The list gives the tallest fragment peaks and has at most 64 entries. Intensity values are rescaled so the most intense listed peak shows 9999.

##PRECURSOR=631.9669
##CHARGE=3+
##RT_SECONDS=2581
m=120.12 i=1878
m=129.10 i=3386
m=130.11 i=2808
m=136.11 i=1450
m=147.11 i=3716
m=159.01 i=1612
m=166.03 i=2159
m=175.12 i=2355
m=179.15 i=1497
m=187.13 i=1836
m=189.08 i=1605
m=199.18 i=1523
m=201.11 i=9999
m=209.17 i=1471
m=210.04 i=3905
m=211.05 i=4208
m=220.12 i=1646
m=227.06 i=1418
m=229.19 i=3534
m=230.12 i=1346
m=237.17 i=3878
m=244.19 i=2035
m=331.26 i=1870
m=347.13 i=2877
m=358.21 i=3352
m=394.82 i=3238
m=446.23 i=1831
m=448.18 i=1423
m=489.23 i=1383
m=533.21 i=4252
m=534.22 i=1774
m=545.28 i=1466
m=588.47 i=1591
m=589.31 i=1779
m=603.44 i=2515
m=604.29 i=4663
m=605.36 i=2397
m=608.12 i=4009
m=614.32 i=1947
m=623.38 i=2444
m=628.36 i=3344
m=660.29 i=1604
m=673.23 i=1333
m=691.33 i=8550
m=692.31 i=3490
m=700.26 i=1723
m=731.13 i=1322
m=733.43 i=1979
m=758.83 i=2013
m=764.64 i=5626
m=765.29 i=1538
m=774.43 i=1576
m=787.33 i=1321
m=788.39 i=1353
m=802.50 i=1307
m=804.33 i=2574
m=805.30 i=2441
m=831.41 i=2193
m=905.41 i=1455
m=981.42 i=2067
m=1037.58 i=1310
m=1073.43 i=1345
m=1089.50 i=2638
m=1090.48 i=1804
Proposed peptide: DIQ[Deamidated]MTQSPSTLSASVGDR (0.40)
Peak labels: 175.12 = y1, 201.11 = a2, 211.05 = b2-H2O, 229.19 = b2, 347.13 = y3, 358.21 = b3, 446.23 = y4, 489.23 = b4, 533.21 = y5, 534.22 = y5 isotope, 545.28 = y11^2, 604.29 = y6, 605.36 = y6 isotope, 691.33 = y7, 692.31 = y7 isotope, 700.26 = b6-H2O, 765.29 = b15-H2O^2, 774.43 = b15^2, 787.33 = b7-H2O or y8-NH3, 804.33 = y8, 905.41 = y9, 1089.50 = y11

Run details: Organism: Homo sapiens. Experimental condition: material: cerebrospinal fluid. The proteins were cleaved with trypsin. The measurements used Orbitrap Fusion Lumos as the mass spectrometer and HCD for fragmentation. Fragment tolerance: 0.5 m/z.